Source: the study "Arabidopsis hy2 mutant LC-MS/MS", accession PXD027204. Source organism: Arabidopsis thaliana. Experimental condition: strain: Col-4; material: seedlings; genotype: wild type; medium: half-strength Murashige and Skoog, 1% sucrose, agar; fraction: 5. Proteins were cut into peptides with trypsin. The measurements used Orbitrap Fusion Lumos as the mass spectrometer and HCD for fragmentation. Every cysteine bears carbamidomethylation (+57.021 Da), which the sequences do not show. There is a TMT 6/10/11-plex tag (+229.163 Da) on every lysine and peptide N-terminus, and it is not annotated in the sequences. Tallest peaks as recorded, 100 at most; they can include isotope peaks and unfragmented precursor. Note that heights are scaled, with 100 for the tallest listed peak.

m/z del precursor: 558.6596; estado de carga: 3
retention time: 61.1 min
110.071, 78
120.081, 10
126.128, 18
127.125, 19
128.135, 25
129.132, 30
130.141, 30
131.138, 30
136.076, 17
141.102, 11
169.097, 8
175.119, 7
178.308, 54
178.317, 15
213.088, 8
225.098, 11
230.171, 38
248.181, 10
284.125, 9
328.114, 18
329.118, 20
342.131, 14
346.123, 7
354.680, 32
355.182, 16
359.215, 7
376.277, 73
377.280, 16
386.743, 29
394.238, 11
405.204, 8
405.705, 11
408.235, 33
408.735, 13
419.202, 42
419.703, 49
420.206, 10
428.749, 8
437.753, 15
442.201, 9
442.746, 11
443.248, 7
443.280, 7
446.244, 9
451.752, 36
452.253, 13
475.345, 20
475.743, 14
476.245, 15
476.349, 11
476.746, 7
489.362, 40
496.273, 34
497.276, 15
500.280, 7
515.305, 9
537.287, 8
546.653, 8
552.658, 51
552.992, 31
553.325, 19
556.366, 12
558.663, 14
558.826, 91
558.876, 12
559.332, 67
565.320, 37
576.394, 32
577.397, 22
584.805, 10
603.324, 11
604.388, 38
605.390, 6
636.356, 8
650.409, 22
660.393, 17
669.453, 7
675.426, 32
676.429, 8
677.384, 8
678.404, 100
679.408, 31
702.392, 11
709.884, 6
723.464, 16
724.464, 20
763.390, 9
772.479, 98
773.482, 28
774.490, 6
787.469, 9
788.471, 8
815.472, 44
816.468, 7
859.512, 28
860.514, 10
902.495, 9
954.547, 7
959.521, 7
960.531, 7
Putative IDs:
1. FTSLHSPADIK (confidence 0.99)
Modifications: only the fixed ones
Monoisotopic mass: 1672.9554 Da
Precursor error: +0.9 ppm
Share of listed intensity explained: 58%
Observed mass: 1672.957 Da
Marked peaks: 376.277 (y(1)), 489.362 (y(2)), 604.388 (y(3)), 675.426 (y(4)), 772.479 (y(5)), 386.743 (y(5) 2+), 859.512 (y(6)), 565.320 (b(3)), 678.404 (b(4)), 815.472 (b(5)), 408.235 (b(5) 2+), 902.495 (b(6)), 451.752 (b(6) 2+), 500.280 (b(7) 2+), 660.393 (b(4)-H2O), 442.746 (b(6)-H2O 2+), 650.409 (a(4)), 787.469 (a(5)), 552.658 (prec-H2O 3+), 558.663 (prec 3+), 141.102 (internal PA-CO), 169.097 (internal PA), 225.098 (internal HS), 284.125 (internal PAD), 110.071 (immonium H), 120.081 (immonium F), 230.171 (tag ion), 126.128 (reporter), 127.125 (reporter), 128.135 (reporter), 129.132 (reporter), 130.141 (reporter), 131.138 (reporter), 377.280 (y(1) M+1), 408.735 (b(5) 2+ M+1), 443.248 (b(6)-H2O 2+ M+1), 452.253 (b(6) 2+ M+1), 552.992 (prec-H2O 3+ M+1), 553.325 (prec-H2O 3+ M+2), 605.390 (y(3) M+1), 676.429 (y(4) M+1), 679.408 (b(4) M+1), 773.482 (y(5) M+1), 774.490 (y(5) M+2), 788.471 (a(5) M+1), 816.468 (b(5) M+1), 860.514 (y(6) M+1)
Another precursor seems to contribute: DLGM[Oxidation]TVLVSQVNR, 3+, precursor 559.65. Ions: 175.119 (y(1)), 515.305 (b(3)), 603.324 (y(5)), 702.392 (y(6)), 763.390 (b(5))